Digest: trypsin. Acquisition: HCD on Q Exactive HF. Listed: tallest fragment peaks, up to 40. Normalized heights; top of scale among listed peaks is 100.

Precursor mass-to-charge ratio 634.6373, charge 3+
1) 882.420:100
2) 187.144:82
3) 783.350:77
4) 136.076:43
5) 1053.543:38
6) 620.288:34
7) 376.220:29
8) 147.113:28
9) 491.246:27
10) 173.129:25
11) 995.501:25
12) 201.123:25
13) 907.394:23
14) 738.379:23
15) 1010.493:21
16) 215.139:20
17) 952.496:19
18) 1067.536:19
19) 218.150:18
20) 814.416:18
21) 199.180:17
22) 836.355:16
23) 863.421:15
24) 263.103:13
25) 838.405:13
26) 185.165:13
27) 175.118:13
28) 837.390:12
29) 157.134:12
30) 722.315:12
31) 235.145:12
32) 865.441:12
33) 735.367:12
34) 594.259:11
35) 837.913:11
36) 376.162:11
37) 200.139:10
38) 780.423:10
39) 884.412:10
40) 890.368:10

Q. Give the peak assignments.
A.
| m/z | ion |
|---|---|
| 136.076 | immonium Y |
| 147.113 | y1+ |
| 173.129 | a2+ |
| 200.139 | y2-H2O+ |
| 201.123 | b2+ |
| 218.150 | y2+ |
| 263.103 | int(DF) |
| 376.220 | y4+ |
| 491.246 | y5+ |
| 594.259 | b5+ |
| 620.288 | y6+ |
| 722.315 | b6+ |
| 783.350 | y7+ |
| 836.355 | b7+ |
| 882.420 | y8+ |
| 890.368 | b8-NH3+ |
| 907.394 | b8+ |
| 995.501 | y9+ |

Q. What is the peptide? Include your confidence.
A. VTDFMQNAIVYEDGTAK, 0.99